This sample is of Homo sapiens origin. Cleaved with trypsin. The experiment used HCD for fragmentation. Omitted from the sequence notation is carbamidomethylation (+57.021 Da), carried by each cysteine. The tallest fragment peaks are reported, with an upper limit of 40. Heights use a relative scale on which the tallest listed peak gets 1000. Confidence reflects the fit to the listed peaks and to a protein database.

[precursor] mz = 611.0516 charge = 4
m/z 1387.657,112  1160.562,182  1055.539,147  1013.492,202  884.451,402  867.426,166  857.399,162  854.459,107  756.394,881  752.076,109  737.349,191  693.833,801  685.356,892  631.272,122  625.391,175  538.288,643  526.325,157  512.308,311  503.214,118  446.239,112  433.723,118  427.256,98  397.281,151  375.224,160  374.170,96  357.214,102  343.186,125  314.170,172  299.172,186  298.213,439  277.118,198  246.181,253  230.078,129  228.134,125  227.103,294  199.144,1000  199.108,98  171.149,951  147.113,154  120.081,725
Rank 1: VVVVDINDNSPEFEQAFYEVK (99%)
Chemical formula: C111H165N25O37; Calculated mass: 2440.1798 Da; Error: -1.0 ppm; Bond coverage: 17 of 20; Neutral mass: 2440.177 Da
What each peak is:
199.144 b2
171.149 a2
685.356 y5
756.394 y6
693.833 y11 2+
120.081 immonium F
538.288 y4
298.213 b3
884.451 y7
512.308 b5
227.103 int(PE)
246.181 y2
1013.492 y8
277.118 int(EF)
737.349 y12 2+
1160.562 y9
625.391 b6
314.170 int(VVD)
867.426 y7-NH3
375.224 y3
147.113 y1
397.281 b4
1055.539 b10
230.078 int(ND)
228.134 int(IN)
631.272 int(PEFEQ)
433.723 y7-H2O 2+
503.214 int(PEFE)
854.459 b8
357.214 y3-H2O
199.108 int(PE-CO)
427.256 int(VVDI)
374.170 int(PEF)